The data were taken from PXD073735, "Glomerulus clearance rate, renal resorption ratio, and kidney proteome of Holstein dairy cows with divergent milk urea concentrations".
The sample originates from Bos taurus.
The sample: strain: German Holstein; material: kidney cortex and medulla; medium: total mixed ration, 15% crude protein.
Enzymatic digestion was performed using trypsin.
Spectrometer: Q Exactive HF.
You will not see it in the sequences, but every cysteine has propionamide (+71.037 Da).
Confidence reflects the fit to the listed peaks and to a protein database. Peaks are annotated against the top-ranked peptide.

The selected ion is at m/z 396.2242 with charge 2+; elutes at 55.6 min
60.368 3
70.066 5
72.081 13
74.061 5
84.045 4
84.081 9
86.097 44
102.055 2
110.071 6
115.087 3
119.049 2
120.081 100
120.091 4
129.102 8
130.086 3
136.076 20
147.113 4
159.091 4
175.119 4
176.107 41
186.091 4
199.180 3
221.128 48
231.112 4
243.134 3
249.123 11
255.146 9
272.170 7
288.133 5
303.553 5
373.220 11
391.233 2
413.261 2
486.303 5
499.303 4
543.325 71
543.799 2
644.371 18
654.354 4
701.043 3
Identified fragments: 70.07 -> immonium P, 72.08 -> immonium V, 74.06 -> a1, 120.08 -> immonium F, 175.12 -> y1, 221.13 -> a2, 231.11 -> b2-H2O, 249.12 -> b2, 255.15 -> y2-NH3, 272.17 -> y2, 543.33 -> y5
Potential peptides:
- TFTAVPR, 65%